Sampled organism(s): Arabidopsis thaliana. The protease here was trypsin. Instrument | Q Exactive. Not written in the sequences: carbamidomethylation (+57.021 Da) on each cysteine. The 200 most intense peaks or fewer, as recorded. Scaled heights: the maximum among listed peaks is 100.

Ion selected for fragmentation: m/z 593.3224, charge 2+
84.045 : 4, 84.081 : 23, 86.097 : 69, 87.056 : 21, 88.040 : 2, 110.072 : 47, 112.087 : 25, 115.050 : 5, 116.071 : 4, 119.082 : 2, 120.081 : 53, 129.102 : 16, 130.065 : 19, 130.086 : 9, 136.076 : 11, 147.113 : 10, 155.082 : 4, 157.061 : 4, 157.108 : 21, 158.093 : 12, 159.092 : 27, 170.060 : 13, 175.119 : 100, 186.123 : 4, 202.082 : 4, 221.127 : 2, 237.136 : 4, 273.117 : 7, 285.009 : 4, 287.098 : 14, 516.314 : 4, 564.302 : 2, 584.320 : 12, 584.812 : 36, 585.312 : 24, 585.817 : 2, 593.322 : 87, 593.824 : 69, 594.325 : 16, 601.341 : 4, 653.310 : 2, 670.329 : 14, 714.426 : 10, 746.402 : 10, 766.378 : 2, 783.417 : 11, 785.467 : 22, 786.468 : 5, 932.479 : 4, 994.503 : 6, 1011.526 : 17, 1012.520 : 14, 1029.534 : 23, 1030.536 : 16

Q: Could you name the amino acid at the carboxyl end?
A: R = arginine.

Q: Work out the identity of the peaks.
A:
- Imm-E-18, 84.045
- Imm-L/I, 86.097
- Imm-D, 88.040
- Imm-R-17, 112.087
- y1-18, 157.108
- y1-17, 158.093
- Imm-W, 159.092
- y1, 175.119
- b2-17, 237.136
- y2-17, 273.117
- y4, 516.314
- prec-18^2, 584.320
- prec-17^2, 584.812
- prec-17^2+i, 585.312
- prec-17^2+2i, 585.817
- prec^2, 593.322
- prec^2+i, 593.824
- prec^2+2i, 594.325
- b5-17, 653.310
- b5, 670.329
- y6, 746.402
- b6, 783.417
- y7, 932.479
- b8-17, 994.503
- b8, 1011.526
- y8, 1029.534
- y8+i, 1030.536

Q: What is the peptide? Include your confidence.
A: RPWTELIDR - almost certain, 99%

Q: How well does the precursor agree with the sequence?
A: Referenced to the computed m/z of 593.3224, the error is 0.0 ppm.

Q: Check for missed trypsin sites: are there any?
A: It has none.